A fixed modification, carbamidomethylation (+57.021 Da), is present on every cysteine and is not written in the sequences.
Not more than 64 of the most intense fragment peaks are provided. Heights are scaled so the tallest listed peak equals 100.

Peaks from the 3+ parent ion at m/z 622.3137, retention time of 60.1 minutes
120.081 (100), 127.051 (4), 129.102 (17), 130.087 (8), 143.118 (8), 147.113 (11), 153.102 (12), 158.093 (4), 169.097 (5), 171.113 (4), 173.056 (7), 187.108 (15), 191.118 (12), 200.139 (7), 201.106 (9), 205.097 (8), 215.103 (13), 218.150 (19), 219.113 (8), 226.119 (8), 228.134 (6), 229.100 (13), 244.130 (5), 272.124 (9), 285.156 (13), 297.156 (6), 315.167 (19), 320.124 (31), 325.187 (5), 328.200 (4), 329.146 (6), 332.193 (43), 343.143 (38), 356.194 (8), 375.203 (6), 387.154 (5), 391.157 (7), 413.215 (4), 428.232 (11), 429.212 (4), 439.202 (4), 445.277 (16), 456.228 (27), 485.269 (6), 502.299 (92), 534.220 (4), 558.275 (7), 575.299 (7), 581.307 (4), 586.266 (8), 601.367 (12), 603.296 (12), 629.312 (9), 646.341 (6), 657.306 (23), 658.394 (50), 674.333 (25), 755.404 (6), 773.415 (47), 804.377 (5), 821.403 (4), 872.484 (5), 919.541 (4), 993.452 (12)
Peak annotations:
ion	m/z
imm. F	120.08
y1-H2O+	129.10
y1-NH3+	130.09
internal GI-CO	143.12
y1+	147.11
internal GI	171.11
internal GD	173.06
internal DV-CO	187.11
internal FA-CO	191.12
y2-H2O+	200.14
a2+	201.11
internal FG	205.10
internal DV	215.10
y2+	218.15
internal FA	219.11
internal NL	228.13
b2+	229.10
internal GDV	272.12
internal GIN	285.16
y3-NH3+	315.17
internal FGD	320.12
internal DGVG	329.15
y3+	332.19
b3+	343.14
internal GINA	356.19
internal NLF	375.20
internal GDVD	387.15
y9-NH3++	428.23
b4-NH3+	439.20
y4+	445.28
b4+	456.23
y5-NH3+	485.27
y5+	502.30
a5+	575.30
b5-NH3+	586.27
y6+	601.37
b5+	603.30
a6+	646.34
b6-NH3+	657.31
y7+	658.39
b6+	674.33
y8-H2O+	755.40
y8+	773.42
b7-NH3+	804.38
b7+	821.40
y9+	872.48
b9+	993.45
Candidates, best first:
1. PMNLFAFGDVDGVGINAK - 99%
Elemental formula: C84H129N21O25S; Monoisotopic mass: 1863.9189 Da; From protein: NHL repeat-containing protein 2 (NHLRC2, Q8NBF2); Position in protein: 456-473; Species: Homo sapiens

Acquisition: Source species: Homo sapiens. Fragmentation: HCD.